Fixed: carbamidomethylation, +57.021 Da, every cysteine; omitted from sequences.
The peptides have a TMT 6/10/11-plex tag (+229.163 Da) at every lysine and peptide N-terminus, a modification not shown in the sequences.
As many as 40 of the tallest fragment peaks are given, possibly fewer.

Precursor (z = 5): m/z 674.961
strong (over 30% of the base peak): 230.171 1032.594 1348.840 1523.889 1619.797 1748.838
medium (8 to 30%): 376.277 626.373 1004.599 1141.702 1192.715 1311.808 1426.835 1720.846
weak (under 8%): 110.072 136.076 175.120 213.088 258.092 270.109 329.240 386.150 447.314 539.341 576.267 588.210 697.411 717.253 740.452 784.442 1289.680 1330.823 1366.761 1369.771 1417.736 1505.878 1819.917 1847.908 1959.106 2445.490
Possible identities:
1. DCAVKPCQSDEVPDGIKSASYK (confident)
Modified residues: only the fixed ones
Matched intensity: 74%
Cleavages seen: 15 of 21
Source protein: ERO1-like protein alpha (ERO1A, Q96HE7)
Protein positions: 98-119
Organism: Homo sapiens
Peak identities: imm Y (136.076); PD internal (213.088); cleaved tag (230.171); PC internal (258.092); PDG internal (270.109); y1 (376.277); PCQ internal (386.150); y2 (539.341); b3 (576.267); PCQSD internal (588.210); y3 (626.373); y4 (697.411); PCQSDE internal (717.253); PDGIK internal (740.452); y5 (784.442); a5 (1004.599); b5 (1032.594); y6 (1141.702); b7 (1289.680); y8 (1311.808); b8 (1417.736); y9 (1426.835); y10-H2O (1505.878); y10 (1523.889); b10 (1619.797); a11 (1720.846); b11 (1748.838); a12 (1819.917); b12 (1847.908)

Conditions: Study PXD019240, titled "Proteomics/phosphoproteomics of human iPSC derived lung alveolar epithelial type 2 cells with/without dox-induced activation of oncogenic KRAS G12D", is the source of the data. The material is from Homo sapiens. Sample conditions: strain: iPSC line with NKX2-1 GFP and SFTPC tdTomato reporters; material: iPSC-derived alveolar epithelial type 2 cells; genotype: doxycycline-inducible KRAS G12D in AAVS1; extract: whole proteome; tmt mix: doxycycline vs vehicle. Cleaved with trypsin. The experiment used Q Exactive HF-X as its mass spectrometer. Fragments with a clear isotope pattern were recalculated as singly charged ions.